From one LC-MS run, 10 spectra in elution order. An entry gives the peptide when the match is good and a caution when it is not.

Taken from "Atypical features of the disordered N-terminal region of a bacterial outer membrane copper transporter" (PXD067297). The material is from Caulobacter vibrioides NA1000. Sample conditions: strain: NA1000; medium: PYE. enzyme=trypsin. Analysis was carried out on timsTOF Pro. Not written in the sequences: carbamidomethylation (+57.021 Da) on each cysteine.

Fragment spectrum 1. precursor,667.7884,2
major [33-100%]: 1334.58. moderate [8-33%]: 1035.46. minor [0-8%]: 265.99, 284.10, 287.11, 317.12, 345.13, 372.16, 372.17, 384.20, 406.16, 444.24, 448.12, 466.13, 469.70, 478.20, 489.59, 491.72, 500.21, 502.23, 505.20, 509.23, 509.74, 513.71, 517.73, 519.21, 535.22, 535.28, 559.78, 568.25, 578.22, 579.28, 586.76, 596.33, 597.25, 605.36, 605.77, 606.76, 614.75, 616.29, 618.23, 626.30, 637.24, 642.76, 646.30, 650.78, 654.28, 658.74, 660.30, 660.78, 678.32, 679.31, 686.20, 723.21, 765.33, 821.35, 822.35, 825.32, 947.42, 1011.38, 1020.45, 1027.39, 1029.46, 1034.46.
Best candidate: not identified

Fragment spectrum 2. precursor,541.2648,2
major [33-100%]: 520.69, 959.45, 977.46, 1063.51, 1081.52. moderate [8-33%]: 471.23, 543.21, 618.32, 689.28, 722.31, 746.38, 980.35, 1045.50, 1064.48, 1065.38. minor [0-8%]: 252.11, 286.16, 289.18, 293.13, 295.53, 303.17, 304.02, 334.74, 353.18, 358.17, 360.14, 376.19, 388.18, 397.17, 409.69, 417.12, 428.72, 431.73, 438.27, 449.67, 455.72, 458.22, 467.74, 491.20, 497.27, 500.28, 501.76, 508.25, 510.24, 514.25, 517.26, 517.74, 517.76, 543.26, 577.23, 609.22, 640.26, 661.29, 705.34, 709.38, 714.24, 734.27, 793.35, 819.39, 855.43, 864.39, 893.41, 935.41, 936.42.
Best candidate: unknown

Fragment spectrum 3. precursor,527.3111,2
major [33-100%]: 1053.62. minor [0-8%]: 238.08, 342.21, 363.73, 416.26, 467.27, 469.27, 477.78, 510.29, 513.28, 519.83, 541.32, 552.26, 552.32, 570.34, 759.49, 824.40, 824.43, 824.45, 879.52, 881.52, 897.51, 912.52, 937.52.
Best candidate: VIDRGPGLAR
ID confidence: 90%
Share of listed intensity explained: 15%
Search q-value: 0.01
Annotation:
y3-NH3+ 342.21
y7++ 363.73
y4+ 416.26
b4-NH3+ 467.27
y9-NH3++ 469.27
y9++ 477.78
b5+ 541.32
y6+ 570.34
y8-NH3+ 824.43
b9+ 879.52
y9-NH3+ 937.52

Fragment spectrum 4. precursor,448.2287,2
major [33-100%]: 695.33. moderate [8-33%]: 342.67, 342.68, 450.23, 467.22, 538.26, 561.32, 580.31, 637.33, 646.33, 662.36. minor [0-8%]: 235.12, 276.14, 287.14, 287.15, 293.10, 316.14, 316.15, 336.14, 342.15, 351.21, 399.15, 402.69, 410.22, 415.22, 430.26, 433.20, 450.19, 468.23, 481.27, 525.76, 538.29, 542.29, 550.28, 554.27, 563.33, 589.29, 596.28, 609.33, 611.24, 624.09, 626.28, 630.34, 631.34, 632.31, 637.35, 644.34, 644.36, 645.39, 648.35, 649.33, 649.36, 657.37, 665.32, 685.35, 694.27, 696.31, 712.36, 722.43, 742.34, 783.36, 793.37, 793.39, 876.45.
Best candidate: none found

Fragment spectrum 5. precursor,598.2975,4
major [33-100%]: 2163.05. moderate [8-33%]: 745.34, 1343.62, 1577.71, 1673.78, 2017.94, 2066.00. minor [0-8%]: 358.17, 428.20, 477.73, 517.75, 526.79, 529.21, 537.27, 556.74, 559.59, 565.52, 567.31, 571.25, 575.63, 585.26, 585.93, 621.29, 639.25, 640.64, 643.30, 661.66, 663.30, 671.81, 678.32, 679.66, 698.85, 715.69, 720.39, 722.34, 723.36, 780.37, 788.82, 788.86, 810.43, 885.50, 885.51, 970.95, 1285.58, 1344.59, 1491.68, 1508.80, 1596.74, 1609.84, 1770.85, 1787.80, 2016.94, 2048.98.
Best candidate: unassigned

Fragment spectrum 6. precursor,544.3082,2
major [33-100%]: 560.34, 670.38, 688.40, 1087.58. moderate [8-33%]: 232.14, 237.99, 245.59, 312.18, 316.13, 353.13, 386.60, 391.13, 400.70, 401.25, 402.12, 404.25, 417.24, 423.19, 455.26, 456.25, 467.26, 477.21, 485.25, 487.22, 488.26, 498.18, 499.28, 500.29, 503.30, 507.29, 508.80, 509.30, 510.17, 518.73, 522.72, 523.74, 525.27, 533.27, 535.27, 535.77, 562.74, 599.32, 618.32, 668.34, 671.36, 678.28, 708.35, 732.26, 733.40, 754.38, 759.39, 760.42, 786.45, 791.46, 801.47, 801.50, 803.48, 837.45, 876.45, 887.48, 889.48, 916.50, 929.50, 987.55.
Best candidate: none found

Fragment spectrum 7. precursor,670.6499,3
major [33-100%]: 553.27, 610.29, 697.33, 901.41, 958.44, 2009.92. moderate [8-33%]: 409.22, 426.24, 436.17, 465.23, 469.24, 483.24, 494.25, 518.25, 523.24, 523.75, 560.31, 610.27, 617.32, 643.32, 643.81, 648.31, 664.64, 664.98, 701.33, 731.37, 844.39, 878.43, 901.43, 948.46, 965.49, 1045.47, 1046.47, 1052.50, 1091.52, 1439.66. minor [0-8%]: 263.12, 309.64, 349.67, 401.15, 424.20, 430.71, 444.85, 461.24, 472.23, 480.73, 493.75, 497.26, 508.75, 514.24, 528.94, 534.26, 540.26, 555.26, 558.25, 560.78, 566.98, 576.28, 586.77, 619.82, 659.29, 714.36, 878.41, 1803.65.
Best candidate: unidentified

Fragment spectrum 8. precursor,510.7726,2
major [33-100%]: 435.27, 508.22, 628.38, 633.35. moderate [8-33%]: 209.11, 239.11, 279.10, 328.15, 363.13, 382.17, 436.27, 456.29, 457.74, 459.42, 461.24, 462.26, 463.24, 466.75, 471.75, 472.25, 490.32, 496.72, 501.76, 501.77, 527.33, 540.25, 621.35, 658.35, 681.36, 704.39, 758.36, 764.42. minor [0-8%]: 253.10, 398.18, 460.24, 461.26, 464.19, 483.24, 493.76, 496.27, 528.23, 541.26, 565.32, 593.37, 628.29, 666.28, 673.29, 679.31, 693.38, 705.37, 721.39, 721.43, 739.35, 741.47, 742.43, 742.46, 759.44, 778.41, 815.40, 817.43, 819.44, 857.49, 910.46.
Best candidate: not identified

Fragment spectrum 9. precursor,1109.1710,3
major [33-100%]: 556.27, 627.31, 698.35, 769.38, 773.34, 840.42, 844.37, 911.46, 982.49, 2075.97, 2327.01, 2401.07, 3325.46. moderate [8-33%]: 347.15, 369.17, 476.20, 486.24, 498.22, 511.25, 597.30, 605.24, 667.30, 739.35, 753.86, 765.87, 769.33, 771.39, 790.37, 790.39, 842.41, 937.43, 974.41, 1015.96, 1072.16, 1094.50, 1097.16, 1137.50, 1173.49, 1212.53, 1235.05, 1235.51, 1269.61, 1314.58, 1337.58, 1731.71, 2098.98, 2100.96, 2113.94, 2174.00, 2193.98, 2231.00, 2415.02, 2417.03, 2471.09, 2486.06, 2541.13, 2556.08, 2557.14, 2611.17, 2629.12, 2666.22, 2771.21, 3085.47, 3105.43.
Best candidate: unassigned

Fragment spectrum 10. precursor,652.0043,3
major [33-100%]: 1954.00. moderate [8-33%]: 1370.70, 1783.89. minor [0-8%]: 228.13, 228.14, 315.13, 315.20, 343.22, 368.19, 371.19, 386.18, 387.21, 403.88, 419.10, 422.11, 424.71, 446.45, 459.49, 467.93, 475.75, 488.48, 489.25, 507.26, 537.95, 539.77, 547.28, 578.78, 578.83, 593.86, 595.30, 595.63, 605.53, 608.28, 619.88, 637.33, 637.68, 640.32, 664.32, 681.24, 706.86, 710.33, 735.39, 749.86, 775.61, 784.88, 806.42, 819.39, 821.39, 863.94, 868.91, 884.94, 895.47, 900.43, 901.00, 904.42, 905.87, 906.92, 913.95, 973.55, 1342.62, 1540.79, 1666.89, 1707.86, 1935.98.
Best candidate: unidentified